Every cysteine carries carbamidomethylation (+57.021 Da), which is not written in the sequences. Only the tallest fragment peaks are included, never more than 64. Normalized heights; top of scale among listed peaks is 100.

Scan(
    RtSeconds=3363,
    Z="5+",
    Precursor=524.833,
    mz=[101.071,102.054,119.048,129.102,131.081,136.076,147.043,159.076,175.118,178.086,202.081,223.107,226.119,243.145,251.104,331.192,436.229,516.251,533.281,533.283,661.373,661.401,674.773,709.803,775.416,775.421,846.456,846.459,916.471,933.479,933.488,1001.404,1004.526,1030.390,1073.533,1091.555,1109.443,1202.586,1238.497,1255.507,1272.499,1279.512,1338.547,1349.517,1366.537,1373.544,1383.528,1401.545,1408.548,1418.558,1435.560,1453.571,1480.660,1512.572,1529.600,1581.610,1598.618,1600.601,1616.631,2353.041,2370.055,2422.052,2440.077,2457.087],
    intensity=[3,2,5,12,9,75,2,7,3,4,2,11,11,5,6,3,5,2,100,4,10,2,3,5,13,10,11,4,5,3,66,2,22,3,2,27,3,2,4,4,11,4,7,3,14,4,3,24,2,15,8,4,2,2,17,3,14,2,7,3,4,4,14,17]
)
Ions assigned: y1 +R at 175.118, y3 +NF at 436.229, y4 +P at 533.283, y5 +K at 661.373, y5(2+) at 331.192, y6 +N at 775.421, y7 +A at 846.459, y8 +S at 933.488, y9 +A at 1004.526, y10 +S at 1091.555, y22 at 2370.055, y23 +S at 2457.087, b2 +YS at 251.104, b12 at 1272.499, b13 +E at 1401.545, b14 +Q at 1529.600, b15 +S at 1616.631, y4-NH3 at 516.251, y8-NH3 at 916.471, y11-NH3 at 1202.586, y22-NH3 at 2353.041, y23-NH3 at 2440.077, b13-H2O at 1383.528, b14-NH3 at 1512.572, b15-H2O at 1598.618, a2 at 223.107, a13 at 1373.544, int. SA-CO at 131.081, int. SA at 159.076, int. SN at 202.081, int. NK at 243.145, imm. Q at 101.071, imm. E at 102.054, imm. Y at 136.076
Putative IDs:
#1 YSNDGAALAELEEQSASANKPNFR with a calcium ion in place of two protons (+37.947 Da); the site is not settled [fairly confident]
Neutral mass: 2619.129 Da

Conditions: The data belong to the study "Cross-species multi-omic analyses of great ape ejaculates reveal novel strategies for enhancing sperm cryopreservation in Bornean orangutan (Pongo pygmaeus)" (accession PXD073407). Organisms in this study: Pan troglodytes and Pongo pygmaeus. Ejaculates were centrifuged to separate seminal plasma from PBS-washed sperm. Proteins were run on 10% SDS-PAGE and each lane cut into 4 slices, then reduced, alkylated and digested with Lys-C/trypsin. Peptides were desalted and analysed by LC-MS/MS on an Orbitrap Fusion and searched against human SwissProt with Mascot. Recorded for this sample: material: sperm cells. Enzyme: trypsin. Source instrument: Orbitrap Fusion.